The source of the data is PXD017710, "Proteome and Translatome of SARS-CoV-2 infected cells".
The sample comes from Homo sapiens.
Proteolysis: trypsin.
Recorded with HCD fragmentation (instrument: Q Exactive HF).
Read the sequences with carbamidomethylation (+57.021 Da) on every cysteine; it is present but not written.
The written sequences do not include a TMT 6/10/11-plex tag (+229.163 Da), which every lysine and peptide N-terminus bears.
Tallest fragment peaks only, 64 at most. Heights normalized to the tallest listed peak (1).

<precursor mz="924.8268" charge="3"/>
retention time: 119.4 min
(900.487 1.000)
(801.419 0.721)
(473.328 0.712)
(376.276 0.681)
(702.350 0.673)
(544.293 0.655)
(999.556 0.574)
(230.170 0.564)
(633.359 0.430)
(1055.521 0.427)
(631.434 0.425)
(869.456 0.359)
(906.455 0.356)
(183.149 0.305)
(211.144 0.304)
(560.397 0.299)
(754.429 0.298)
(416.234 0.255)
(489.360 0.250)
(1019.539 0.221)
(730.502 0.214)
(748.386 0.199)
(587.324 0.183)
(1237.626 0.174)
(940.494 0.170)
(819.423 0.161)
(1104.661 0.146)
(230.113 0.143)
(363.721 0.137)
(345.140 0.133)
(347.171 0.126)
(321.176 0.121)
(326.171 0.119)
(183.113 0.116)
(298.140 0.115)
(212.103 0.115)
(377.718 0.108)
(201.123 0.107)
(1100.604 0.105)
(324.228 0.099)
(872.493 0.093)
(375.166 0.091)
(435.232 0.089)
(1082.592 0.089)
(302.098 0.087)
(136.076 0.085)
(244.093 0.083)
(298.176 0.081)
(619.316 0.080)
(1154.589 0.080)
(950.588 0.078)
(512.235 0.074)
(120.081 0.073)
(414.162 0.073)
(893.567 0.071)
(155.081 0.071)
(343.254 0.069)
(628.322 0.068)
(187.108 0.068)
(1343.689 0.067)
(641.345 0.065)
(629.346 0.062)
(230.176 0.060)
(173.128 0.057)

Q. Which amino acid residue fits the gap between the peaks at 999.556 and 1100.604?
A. The residue mass of threonine (T) is 101.048, which matches the gap of 101.048.

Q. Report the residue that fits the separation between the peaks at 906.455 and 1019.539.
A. The gap equals 113.084 and corresponds to leucine or isoleucine (L/I), which has a residue mass of 113.084.

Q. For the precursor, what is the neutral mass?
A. First m/z − 1.00728, then × 3: 2771.459 Da.

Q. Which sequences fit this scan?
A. IEDDVVVTQDSPLILSADCPK
P(correct): 99%
Other possibilities: -

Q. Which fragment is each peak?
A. [(173.13, "VT-CO internal"), (183.11, "VT-H2O internal"), (183.15, "PL-CO internal"), (201.12, "VT internal"), (211.14, "PL internal"), (212.10, "TQ-H2O internal"), (230.11, "TQ internal"), (230.17, "cleaved tag"), (244.09, "QD internal"), (298.18, "SPL internal"), (324.23, "PLI internal"), (343.25, "b1"), (345.14, "TQD internal"), (376.28, "y1"), (473.33, "y2"), (587.32, "b3"), (633.36, "y3"), (702.35, "b4"), (748.39, "y4"), (801.42, "b5"), (819.42, "y5"), (872.49, "a6"), (900.49, "b6"), (906.46, "y6"), (999.56, "b7"), (1019.54, "y7"), (1082.59, "b8-H2O"), (1100.60, "b8"), (1343.69, "b10")]